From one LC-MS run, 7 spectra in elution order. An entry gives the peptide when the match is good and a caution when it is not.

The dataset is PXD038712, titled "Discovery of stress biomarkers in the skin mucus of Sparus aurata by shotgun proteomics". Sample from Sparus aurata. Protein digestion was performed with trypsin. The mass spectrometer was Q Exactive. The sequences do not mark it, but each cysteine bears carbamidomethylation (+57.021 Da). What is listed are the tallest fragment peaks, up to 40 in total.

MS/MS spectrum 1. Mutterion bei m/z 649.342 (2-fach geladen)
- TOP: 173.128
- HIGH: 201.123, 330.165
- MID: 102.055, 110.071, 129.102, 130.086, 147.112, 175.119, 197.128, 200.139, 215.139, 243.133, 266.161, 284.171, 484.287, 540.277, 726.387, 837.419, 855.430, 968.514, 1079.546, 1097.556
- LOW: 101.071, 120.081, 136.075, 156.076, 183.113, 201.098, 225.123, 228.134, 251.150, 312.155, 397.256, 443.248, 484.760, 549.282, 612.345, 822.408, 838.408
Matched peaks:
m/z 147.112: y1 +K
m/z 284.171: y2 +H
m/z 397.256: y3 +L
m/z 484.287: y4 +S
m/z 612.345: y5 +Q
m/z 726.387: y6 +N
m/z 855.430: y7 +E
m/z 968.514: y8 +L
m/z 484.760: y8²⁺
m/z 1097.556: y9 +E
m/z 549.282: y9²⁺
m/z 201.123: b2 +SL
m/z 330.165: b3 +E
m/z 443.248: b4 +L
m/z 129.102: y1-H2O
m/z 130.086: y1-NH3
m/z 266.161: y2-H2O
m/z 837.419: y7-H2O
m/z 838.408: y7-NH3
m/z 1079.546: y9-H2O
m/z 540.277: y9-H2O²⁺
m/z 183.113: b2-H2O
m/z 312.155: b3-H2O
m/z 173.128: a2
m/z 215.139: int LE-CO
m/z 225.123: int LE-H2O
m/z 243.133: int LE
m/z 251.150: int LH
m/z 101.071: Imm-Q
m/z 102.055: Imm-E
m/z 110.071: Imm-H
Possible peptides:
1) SLELENQSLHK (99%)

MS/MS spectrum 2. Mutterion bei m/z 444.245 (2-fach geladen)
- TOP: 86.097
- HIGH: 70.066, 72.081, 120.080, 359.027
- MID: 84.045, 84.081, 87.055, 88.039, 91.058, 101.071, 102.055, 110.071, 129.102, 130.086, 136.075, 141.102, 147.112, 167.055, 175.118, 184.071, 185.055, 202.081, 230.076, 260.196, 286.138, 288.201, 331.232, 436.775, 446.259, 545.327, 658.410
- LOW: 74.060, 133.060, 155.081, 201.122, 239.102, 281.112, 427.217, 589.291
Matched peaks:
m/z 147.112: y1 +K
m/z 260.196: y2 +L
m/z 331.232: y3 +A
m/z 446.259: y4 +D
m/z 545.327: y5 +V
m/z 658.410: y6 +L
m/z 230.076: b2 +ND
m/z 129.102: y1-H2O
m/z 130.086: y1-NH3
m/z 87.055: a1
m/z 202.081: a2
m/z 286.138: int VDA
m/z 72.081: Imm-V
m/z 84.081: Imm-K-NH3
m/z 86.097: Imm-L/I
m/z 88.039: Imm-D
Possible peptides:
1) NDLVDALK (99%)

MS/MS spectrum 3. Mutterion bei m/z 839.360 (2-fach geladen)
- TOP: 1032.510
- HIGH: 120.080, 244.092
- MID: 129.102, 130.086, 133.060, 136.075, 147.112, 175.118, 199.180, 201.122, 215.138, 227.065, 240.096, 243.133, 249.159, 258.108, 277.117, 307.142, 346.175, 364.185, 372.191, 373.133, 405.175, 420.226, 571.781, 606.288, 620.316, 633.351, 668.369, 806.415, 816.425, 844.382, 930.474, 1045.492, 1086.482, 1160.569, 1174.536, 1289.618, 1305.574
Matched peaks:
m/z 147.112: y1 +K
m/z 307.142: y2 +C
m/z 420.226: y3 +L
m/z 606.288: y5 +GE
m/z 816.425: y7 +PL
m/z 930.474: y8 +N
m/z 1045.492: y9 +D
m/z 1174.536: y10 +E
m/z 1305.574: y11 +M
m/z 244.092: b2 +DQ
m/z 373.133: b3 +E
m/z 129.102: y1-H2O
m/z 130.086: y1-NH3
m/z 227.065: b2-NH3
Possible peptides:
1) DQEMEDNPLGELCK (99%)
Likely interfering peptide: EIFEQPESVVNTMR (2+, m/z 839.91): y1 175.118, b2 243.133, y5 620.316, y7 806.415, y9 1032.510, y10 1160.569, y11 1289.618

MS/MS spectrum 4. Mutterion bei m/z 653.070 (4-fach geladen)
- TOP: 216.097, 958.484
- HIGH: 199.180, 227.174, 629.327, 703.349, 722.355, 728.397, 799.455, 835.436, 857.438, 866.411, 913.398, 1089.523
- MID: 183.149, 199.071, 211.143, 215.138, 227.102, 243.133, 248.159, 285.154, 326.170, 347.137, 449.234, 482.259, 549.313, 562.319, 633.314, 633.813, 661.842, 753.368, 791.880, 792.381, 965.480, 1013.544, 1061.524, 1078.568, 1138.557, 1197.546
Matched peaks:
m/z 1138.557: y9
m/z 661.842: y11²⁺ +AI
m/z 227.174: b2 +LI
m/z 199.180: a2
Possible peptides:
1) LIETASWGDDQAAIEQQLNNHQK (60%)

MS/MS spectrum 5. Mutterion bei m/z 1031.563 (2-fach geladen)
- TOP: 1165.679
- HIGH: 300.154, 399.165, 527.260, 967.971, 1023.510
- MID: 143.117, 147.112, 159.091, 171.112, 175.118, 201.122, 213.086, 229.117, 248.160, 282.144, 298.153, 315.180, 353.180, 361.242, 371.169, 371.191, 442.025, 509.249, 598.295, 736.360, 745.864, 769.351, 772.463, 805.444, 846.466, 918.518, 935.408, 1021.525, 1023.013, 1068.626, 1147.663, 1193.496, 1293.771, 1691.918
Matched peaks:
m/z 147.112: y1 +K
m/z 248.160: y2 +T
m/z 361.242: y3 +L
m/z 1068.626: y10
m/z 1165.679: y11 +P
m/z 1293.771: y12 +K
m/z 1691.918: y15 +PDW
m/z 846.466: y15²⁺
m/z 229.117: b2 +EV
m/z 300.154: b3 +A
m/z 371.191: b4 +A
m/z 769.351: b7 +PDW
m/z 1147.663: y11-H2O
m/z 282.144: b3-H2O
m/z 353.180: b4-H2O
m/z 736.360: b14-H2O²⁺
m/z 201.122: a2
m/z 143.117: int VA-CO
m/z 171.112: int VA
m/z 213.086: int PD
m/z 315.180: int WK
m/z 399.165: int PDW
m/z 527.260: int PDWK
m/z 159.091: Imm-W
Possible peptides:
1) EVAAPDWKPPPEATLVLTK (99%)

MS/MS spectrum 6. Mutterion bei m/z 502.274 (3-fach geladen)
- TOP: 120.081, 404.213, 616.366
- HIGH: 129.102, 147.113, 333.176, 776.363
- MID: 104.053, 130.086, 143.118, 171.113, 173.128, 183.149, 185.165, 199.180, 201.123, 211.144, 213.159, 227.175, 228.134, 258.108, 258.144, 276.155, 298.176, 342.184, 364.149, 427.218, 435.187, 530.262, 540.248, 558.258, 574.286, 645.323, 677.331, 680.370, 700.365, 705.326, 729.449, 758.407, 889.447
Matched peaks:
m/z 147.113: y1 +K
m/z 276.155: y2 +E
m/z 333.176: y3 +G
m/z 404.213: y4 +A
m/z 616.366: y6 +LV
m/z 729.449: y7 +L
m/z 342.184: b3 +MPI
m/z 558.258: b5 +SE
m/z 705.326: b6 +F
m/z 776.363: b7 +A
m/z 889.447: b8 +L
m/z 129.102: y1-H2O
m/z 130.086: y1-NH3
m/z 258.144: y2-H2O
m/z 540.248: b5-H2O
m/z 530.262: a5
m/z 677.331: a6
m/z 143.118: int VA-CO
m/z 171.113: int VA
m/z 173.128: int IS-CO
m/z 183.149: int PI-CO
m/z 185.165: int LV-CO
m/z 199.180: int LL-CO
m/z 201.123: int IS
m/z 211.144: int PI
m/z 213.159: int LV
m/z 227.175: int LL
m/z 228.134: int VAG
m/z 258.108: int AGE
m/z 298.176: int PIS
m/z 364.149: int SEF
m/z 427.218: int PISE
m/z 435.187: int SEFA
m/z 574.286: int PISEF
m/z 645.323: int PISEFA
m/z 104.053: Imm-M
m/z 120.081: Imm-F
Possible peptides:
1) MPISEFALLVAGEK (98%)

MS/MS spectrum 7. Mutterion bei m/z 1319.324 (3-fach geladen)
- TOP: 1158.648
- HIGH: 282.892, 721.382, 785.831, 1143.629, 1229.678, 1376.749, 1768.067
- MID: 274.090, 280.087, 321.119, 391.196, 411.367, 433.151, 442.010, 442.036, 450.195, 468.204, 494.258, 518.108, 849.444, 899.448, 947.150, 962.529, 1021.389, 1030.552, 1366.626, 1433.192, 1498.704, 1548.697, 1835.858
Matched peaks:
m/z 494.258: y4
m/z 721.382: y7 +AGV
m/z 849.444: y8 +Q
m/z 962.529: y9 +I
m/z 1158.648: y11 +PV
m/z 1229.678: y12 +A
m/z 1376.749: y13 +F
m/z 1030.552: b9
m/z 1143.629: b10 +I
m/z 391.196: int IYN
Possible peptides:
1) AVIYNLLDQIPDMFADTNESETVFAPVIQAGVEAFK (90%)